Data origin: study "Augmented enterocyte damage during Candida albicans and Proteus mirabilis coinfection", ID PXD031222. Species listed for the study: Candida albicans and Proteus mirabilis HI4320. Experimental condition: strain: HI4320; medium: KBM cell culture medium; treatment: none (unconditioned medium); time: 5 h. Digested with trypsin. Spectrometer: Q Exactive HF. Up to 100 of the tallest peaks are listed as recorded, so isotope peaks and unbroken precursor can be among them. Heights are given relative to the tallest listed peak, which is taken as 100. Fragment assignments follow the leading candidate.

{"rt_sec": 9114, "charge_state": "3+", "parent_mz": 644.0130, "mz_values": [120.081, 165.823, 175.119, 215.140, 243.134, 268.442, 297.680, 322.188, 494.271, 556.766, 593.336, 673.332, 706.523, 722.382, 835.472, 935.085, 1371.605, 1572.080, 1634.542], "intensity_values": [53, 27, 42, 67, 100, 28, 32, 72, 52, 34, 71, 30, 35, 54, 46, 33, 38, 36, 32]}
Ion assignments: [(175.12, "y1 +R"), (494.27, "y4 +ATF"), (593.34, "y5 +V"), (722.38, "y6 +E"), (835.47, "y7 +I"), (322.19, "b3 +LAH"), (215.14, "int. IE-28"), (243.13, "int. IE"), (120.08, "imm. F")]
Likeliest peptide: LAHIMFGPEVIEVATFR
Confidence: 90%
Close rivals: -
Theoretical neutral mass: 1929.0182 Da; Protein match: Poly(A) polymerase I (pcnB, B4EUD5); Position in protein: 80-96; Observed mass: 1929.017 Da